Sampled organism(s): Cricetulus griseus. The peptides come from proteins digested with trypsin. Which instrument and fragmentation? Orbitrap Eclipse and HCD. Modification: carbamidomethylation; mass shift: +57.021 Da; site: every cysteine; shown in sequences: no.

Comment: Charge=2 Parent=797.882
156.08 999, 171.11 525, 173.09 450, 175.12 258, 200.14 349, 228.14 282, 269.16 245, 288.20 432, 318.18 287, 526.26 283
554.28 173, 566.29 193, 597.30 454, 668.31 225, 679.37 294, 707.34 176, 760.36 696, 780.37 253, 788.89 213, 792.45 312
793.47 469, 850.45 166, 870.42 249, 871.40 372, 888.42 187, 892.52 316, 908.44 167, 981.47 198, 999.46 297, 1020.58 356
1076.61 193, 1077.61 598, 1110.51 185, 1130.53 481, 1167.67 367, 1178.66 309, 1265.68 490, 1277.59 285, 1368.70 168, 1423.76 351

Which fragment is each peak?
ion	m/z
y(1) +H	156.08
y(2) +L	269.16
y(4) +EQ	526.26
y(5) +A	597.30
y(6) +Y	760.36
y(7) +Q	888.42
y(9) +NQ	1130.53
y(10) +F	1277.59
b(2) +IG	171.11
b(3) +F	318.18
b(6) +FNQ	707.34
y(7)-H2O	870.42
y(7)-NH3	871.40
y(8)-NH3	999.46

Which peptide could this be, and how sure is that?
IGFFNQQYAEQLH - 0.99

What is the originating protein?
ATP-binding cassette sub-family F member 1 (Abcf1, A0A9J7J6T0), residues 688 to 700 (other genes whose proteins hold it: 1).